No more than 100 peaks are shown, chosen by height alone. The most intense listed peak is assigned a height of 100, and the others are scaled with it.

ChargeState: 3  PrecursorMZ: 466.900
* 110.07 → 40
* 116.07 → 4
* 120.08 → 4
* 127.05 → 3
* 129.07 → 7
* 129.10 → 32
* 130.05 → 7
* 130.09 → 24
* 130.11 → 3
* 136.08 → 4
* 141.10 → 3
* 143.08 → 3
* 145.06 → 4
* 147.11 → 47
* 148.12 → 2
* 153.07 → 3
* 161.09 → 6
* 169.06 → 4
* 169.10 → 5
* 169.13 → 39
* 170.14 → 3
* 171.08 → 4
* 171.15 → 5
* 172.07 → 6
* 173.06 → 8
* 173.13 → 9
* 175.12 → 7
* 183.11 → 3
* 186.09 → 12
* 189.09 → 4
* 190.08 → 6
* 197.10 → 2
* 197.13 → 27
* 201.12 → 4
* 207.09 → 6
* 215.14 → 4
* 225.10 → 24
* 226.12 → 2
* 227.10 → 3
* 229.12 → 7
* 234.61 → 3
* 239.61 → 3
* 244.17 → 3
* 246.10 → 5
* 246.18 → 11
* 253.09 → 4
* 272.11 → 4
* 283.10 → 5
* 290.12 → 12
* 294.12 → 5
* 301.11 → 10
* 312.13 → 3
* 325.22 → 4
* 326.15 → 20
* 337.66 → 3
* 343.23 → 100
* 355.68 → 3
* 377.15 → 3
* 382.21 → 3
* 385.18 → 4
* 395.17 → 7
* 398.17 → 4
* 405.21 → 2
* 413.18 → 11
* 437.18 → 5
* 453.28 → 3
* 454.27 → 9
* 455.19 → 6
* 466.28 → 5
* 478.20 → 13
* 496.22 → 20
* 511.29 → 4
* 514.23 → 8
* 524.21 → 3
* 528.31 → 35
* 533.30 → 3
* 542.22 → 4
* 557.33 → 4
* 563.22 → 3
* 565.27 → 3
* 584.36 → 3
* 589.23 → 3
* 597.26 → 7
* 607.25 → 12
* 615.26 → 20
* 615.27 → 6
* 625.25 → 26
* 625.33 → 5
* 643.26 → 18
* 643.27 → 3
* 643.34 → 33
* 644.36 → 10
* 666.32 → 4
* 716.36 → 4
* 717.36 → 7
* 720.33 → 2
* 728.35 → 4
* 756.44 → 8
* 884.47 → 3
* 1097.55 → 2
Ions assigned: y_1 147.11 | y_2 246.18 | y_3 343.23 | y_5 528.31 | y_6 643.34 | b_2 189.09 | b_3 326.15 | b_4 413.18 | b_5 514.23 | b_6 643.27 | y_1-H2O 129.10 | y_1-NH3 130.09 | y_3-H2O 325.22 | y_4-H2O 453.28 | y_4-NH3 454.27 | y_5-NH3 511.29 | y_6-H2O 625.33 | b_2-H2O 171.08 | b_4-H2O 395.17 | b_5-H2O 496.22 | b_6-H2O 625.25 | a_2 161.09 | a_4 385.18 | a_6 615.27 | internal DG-CO 145.06 | internal PV-CO 169.13 | internal DG 173.06 | internal GQ 186.09 | internal SH-CO 197.10 | internal PV 197.13 | internal LD-CO 201.12 | internal SH-H2O 207.09 | internal SH 225.10 | internal QP 226.12 | internal LD 229.12 | internal DGQ 301.11 | internal DGQP 398.17 | internal HSTE 455.19 | imm. H 110.07 | y_1-H2O isotope 130.11 | y_1 isotope 148.12 | internal PV-CO isotope 170.14
Putative IDs:
  TSHSTELDGQPVK (99%)
Modified residues: none | Elemental formula: C58H95N17O23 | Share of listed intensity explained: 68% | Bonds covered: 10 of 12 | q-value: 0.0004 | Observed mass: 1397.678 Da

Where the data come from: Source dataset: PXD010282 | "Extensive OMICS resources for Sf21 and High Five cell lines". The study's record names Spodoptera frugiperda and Trichoplusia ni. Experimental condition: strain: Sf21; material: cells; extract: tryptic peptides, high pH reversed-phase prefractionated; method: MaxQuant Andromeda peak list, HCD FTMS. The protease used was trypsin. These are deconvoluted peaks, so an ion of higher charge, the precursor included, can appear at its 1+ m/z.